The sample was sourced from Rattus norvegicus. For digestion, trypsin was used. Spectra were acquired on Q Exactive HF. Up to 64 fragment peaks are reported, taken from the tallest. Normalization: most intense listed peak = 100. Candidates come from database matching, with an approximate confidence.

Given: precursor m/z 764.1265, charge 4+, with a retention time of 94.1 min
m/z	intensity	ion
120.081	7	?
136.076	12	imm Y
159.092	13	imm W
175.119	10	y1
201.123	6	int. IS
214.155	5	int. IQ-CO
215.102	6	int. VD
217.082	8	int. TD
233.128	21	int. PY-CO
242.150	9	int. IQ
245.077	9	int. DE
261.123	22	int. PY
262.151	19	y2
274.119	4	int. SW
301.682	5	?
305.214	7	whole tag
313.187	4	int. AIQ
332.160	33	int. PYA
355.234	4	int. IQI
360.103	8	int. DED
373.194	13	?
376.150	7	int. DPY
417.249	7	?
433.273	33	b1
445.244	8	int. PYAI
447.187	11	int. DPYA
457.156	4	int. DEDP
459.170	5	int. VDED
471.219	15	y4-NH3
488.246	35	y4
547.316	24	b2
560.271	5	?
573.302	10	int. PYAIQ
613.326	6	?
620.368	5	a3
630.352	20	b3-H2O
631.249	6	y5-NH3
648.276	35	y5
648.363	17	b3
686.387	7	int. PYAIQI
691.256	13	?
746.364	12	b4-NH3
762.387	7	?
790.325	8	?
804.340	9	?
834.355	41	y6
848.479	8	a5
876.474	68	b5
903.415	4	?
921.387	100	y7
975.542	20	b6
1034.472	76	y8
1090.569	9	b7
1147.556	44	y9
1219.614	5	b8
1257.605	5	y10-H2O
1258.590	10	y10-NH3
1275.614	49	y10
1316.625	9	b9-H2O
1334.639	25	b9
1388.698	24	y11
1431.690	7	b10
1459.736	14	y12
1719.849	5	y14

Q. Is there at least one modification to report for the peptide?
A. Yes (a TMTpro tag on the N-terminus and carbamidomethylation on C19).

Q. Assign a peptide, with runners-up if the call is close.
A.
* (+304.21)-QNTDIVDEDPYAIQIISWC(+57.02)PESR (0.99)